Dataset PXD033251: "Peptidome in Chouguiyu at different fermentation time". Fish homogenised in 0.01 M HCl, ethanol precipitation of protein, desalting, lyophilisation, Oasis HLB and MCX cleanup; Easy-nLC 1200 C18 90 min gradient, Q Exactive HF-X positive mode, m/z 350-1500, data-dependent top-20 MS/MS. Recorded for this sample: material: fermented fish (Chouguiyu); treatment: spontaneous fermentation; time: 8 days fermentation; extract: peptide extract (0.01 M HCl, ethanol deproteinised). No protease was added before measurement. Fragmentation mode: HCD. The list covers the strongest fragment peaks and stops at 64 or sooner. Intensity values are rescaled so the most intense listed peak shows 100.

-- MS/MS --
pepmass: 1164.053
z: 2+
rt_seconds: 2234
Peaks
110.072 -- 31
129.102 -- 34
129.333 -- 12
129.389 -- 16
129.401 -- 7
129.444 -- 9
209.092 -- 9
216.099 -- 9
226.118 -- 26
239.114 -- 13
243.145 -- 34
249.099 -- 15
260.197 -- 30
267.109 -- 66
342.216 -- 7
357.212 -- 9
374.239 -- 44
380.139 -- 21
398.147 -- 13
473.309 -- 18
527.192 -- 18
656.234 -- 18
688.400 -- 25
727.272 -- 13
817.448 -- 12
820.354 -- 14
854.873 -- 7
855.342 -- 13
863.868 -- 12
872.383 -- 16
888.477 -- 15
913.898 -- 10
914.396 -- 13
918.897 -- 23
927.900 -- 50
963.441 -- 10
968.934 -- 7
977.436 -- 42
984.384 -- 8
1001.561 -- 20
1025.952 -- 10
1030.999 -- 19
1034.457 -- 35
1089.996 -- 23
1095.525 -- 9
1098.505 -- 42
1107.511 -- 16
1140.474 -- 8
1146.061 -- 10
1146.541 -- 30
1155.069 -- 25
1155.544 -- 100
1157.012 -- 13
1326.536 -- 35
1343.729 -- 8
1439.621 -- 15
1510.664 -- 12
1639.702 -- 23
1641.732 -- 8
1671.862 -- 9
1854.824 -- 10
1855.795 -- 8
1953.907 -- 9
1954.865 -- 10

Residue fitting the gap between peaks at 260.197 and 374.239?
Subtraction gives 114.042, which matches the residue mass of asparagine (N) (114.043).

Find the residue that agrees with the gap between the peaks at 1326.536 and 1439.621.
The peaks are 113.085 apart, matching leucine or isoleucine (L/I) with residue mass 113.084.

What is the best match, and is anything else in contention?
HEMEEAQERADIAESQVNKL
How sure: high, 99%

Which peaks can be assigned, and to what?
imm(H) 110.072
SQ internal 216.099
a2 239.114
NK internal 243.145
b2-18 249.099
y2 260.197
b2 267.109
VNK internal 342.216
y3-17 357.212
y3 374.239
b3-18 380.139
b3 398.147
y4 473.309
b4 527.192
b5 656.234
y6 688.400
b6 727.272
y7 817.448
b14(2+) 820.354
b15-18(2+) 854.873
b15(2+) 863.868
y8 888.477
b16-18(2+) 918.897
b16(2+) 927.900
b17(2+) 977.436
y9 1001.561
b18-17(2+) 1025.952
y18(2+) 1030.999
b18(2+) 1034.457
b19-17(2+) 1089.996
y19(2+) 1095.525
b19(2+) 1098.505
b9 1140.474
parent-17(2+) 1155.544
b11 1326.536
y12 1343.729
b12 1439.621
b13 1510.664
b14 1639.702
y15 1671.862

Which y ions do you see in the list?
y2, y3, y4, y6, y7, y8, y9, y12, y15, y18 and y19.

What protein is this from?
Fast skeletal muscle myosin heavy chain isoform 2 (G0YU49), residues 1904 to 1923; it is shared, with other genes numbering 3.

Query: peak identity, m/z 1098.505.
m/z 1098.505 = b19(2+); the first 19 residues (HEMEEAQERADIAESQVNK), charge 2+.